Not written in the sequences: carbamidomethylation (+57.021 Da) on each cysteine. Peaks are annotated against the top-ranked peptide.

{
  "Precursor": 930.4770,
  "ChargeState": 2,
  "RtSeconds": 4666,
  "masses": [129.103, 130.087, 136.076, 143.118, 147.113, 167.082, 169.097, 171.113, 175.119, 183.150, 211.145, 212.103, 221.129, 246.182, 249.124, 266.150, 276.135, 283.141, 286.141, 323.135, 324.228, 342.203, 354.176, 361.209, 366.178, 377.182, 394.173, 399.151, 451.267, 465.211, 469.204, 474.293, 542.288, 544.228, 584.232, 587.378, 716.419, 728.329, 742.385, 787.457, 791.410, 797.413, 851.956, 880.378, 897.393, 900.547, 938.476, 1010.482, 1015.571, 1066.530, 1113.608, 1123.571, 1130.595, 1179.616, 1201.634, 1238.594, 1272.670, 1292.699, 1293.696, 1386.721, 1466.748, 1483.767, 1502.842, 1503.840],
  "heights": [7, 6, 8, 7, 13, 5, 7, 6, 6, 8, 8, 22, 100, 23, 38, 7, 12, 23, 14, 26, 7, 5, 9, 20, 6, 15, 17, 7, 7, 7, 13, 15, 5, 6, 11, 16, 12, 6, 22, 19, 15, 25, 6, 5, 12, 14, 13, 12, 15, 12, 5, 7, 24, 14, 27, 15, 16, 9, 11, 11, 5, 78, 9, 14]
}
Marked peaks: 147.113 = y1+; 246.182 = y2+; 361.209 = y3+; 474.293 = y4+; 587.378 = y5+; 716.419 = y6+; 787.457 = y7+; 900.547 = y8+; 1015.571 = y9+; 1130.595 = y10+; 1201.634 = y11+; 1272.670 = y12+; 1386.721 = y13+; 1483.767 = y14+; 742.385 = y14++; 249.124 = b2+; 377.182 = b3+; 129.103 = y1-H2O+; 130.087 = y1-NH3+; 1466.748 = y14-NH3+; 797.413 = y15-H2O++; 221.129 = a2+; 212.103 = int PN; 276.135 = int FQ; 283.141 = int PNA; 342.203 = int LLD; 354.176 = int PNAA; 469.204 = int PNAAD; 584.232 = int PNAADD
Candidates, best first:
1. TFQPNAADDLAELLDVK [0.99]
Mods: none
Calculated monoisotopic mass: 1858.9313 Da
Explained intensity: 65%
Observed mass: 1858.939 Da
Order not fixed by the main ion series: T1-F2

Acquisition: For digestion, trypsin was used. Which fragmentation method? HCD.